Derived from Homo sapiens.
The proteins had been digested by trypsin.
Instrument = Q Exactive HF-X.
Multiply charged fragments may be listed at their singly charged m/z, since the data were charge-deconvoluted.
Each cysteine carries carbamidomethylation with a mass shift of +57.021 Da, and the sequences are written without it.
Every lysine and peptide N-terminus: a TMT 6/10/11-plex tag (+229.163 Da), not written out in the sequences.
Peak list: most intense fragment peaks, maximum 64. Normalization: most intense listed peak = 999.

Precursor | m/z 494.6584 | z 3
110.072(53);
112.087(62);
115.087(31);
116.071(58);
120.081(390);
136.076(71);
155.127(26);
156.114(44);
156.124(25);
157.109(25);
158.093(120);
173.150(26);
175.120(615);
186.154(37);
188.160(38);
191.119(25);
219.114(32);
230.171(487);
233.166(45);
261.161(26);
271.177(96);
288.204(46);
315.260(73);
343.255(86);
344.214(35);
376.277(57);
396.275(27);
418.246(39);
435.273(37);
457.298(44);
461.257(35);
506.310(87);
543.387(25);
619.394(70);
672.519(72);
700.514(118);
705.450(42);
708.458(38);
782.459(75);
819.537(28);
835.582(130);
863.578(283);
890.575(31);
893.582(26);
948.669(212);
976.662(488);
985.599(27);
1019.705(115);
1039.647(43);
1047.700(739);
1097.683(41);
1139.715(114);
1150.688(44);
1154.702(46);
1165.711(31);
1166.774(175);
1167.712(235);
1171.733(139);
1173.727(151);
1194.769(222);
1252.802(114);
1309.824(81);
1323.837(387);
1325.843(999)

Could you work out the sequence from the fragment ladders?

The precursor appears at m/z 494.6584 with charge 3+; its neutral mass is 1480.953 Da.

y series (read from the C-terminus; start 19.018, water plus a proton):
y1 175.120: +156.102 = R
y2 288.204: +113.084 = L/I
y3 435.273: +147.069 = F
y4 506.310: +71.037 = A
y5 619.394: +113.084 = L/I
y6 782.459: +163.065 = Y
y7 1139.715: +357.256 = K(+229.16)
Step from the final y ion to the whole peptide (MH+): 342.25 = L/I with the terminal +229.16

From the N-terminus, the b series, with one proton (1.007) as its origin:
b1 343.255: +342.248 = L/I with the terminal +229.16
b2 700.514: +357.259 = K(+229.16)
b3 863.578: +163.064 = Y
b4 976.662: +113.084 = L/I
b5 1047.700: +71.038 = A
b6 1194.769: +147.069 = F
Delta (MH+ - H2O - last b): 269.18 = a gap that fits L/I + R (order open)

The peptide LKYLAFLR is the match, with a theoretical mass of 1480.954 Da. The steps do not tell L from I, so the letters chosen there are not shown by the ladders.

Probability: 99%
Peak identities:
- 175.120: y1
- 288.204: y2
- 435.273: y3
- 506.310: y4
- 619.394: y5
- 782.459: y6
- 1139.715: y7
- 343.255: b1
- 700.514: b2
- 863.578: b3
- 976.662: b4
- 1047.700: b5
- 1194.769: b6
- 157.109: y1-18
- 158.093: y1-17
- 271.177: y2-17
- 418.246: y3-17
- 315.260: a1
- 672.519: a2
- 835.582: a3
- 948.669: a4
- 1019.705: a5
- 1166.774: a6
- 191.119: internal AF-28
- 219.114: internal AF
- 233.166: internal FL-28
- 261.161: internal FL
- 705.450: internal KYLA
- 112.087: imm. R-17
- 120.081: imm. F
- 136.076: imm. Y
- 230.171: intact tag